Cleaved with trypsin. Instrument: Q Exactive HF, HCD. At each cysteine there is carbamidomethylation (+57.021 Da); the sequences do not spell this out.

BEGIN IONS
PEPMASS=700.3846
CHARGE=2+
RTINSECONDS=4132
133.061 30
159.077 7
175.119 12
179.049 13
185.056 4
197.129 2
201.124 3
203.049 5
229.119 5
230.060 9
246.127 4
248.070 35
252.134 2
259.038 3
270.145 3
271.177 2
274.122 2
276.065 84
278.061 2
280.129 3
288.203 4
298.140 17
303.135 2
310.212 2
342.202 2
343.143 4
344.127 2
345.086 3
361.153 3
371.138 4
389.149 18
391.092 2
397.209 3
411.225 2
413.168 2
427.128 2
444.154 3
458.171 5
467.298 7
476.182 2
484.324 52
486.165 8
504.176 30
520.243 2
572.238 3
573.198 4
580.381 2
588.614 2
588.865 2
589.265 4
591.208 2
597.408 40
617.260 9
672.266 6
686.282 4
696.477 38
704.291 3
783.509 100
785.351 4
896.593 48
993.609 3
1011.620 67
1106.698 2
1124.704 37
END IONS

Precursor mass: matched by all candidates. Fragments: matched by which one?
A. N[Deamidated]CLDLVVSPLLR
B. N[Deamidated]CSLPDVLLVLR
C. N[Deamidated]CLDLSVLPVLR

Answer: C

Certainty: confident
Fragment assignments: 175.119 [y1], 197.129 [internal PV], 201.124 [internal LS], 229.119 [internal LD], 246.127 [internal CL-CO], 248.070 [a2], 259.038 [b2-NH3], 271.177 [y2-NH3], 274.122 [internal CL], 276.065 [b2], 288.203 [y2], 310.212 [internal VLP], 342.202 [internal LDL], 361.153 [a3], 371.138 [b3-H2O], 389.149 [b3], 467.298 [y4-NH3], 476.182 [a4], 484.324 [y4], 486.165 [b4-H2O], 504.176 [b4], 580.381 [y5-NH3], 589.265 [a5], 597.408 [y5], 617.260 [b5], 686.282 [b6-H2O], 696.477 [y6], 704.291 [b6], 783.509 [y7], 785.351 [b7-H2O], 896.593 [y8], 993.609 [y9-H2O], 1011.620 [y9], 1106.698 [y10-H2O], 1124.704 [y10]